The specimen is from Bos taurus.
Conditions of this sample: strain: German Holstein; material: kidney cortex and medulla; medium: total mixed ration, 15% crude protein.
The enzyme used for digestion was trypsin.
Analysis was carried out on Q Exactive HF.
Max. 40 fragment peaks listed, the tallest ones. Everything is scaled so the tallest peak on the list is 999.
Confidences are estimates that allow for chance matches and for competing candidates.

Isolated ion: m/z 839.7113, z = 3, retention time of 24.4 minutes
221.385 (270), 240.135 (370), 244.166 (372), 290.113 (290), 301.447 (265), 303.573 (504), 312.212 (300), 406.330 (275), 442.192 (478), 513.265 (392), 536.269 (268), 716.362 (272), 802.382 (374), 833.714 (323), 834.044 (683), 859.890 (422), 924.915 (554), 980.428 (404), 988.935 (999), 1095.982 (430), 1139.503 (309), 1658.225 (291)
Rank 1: [-17.0265]-QKSDVEEDGDTVSQEEDDRKPK
Confidence in the match: highly likely, 90%
Calculated monoisotopic mass: 2516.1150 Da; Bonds covered: 8 of 21; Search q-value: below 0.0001; Protein: Calnexin (CANX, A7Z066); Residues: 553-574; Neutral mass: 2516.112 Da; Order not fixed by the main ion series: Q1-K2, G9-D10, T11-K20, P21-K22
Fragment assignments:
240.14 → b2
244.17 → y2
442.19 → b4
716.36 → y12++
802.38 → y14++
833.71 → prec-H2O+++
834.04 → prec-NH3+++
859.89 → y15++
980.43 → y17-NH3++
988.94 → y17++
1095.98 → y19++
1139.50 → y20++